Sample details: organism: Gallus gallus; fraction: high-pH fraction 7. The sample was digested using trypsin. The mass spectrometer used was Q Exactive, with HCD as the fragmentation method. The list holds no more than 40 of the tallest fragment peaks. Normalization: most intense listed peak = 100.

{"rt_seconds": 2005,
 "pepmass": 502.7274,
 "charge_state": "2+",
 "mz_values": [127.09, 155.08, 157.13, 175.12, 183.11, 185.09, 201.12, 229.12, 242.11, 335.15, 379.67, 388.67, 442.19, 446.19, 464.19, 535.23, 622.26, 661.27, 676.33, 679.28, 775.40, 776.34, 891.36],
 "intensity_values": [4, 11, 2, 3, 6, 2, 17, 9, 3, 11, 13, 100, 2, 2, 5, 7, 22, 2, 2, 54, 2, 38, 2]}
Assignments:
- y1 +R, 175.12
- y2 +C[Carbamidomethyl], 335.15
- y3 +E, 464.19
- y4 +A, 535.23
- y5 +S, 622.26
- y6 +G, 679.28
- y7 +P, 776.34
- y7²⁺, 388.67
- y8 +D, 891.36
- y8²⁺, 446.19
- b2 +LD, 229.12
- y6-H2O, 661.27
- y7-H2O²⁺, 379.67
- a2, 201.12
- internal-PG-CO, 127.09
- internal-PG, 155.08
- internal-PGS, 242.11
- internal-PGSAE, 442.19
Proposed peptides:
- LDPGSAEC[Carbamidomethyl]R (confidence 0.99)
Modifications: carbamidomethylation on C8 | Formula: C39H65N13O16S | Calculated monoisotopic mass: 1003.4393 Da | Bond coverage: 8 of 8 | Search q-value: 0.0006 | Measured neutral mass: 1003.440 Da | Residues the ladder does not order: none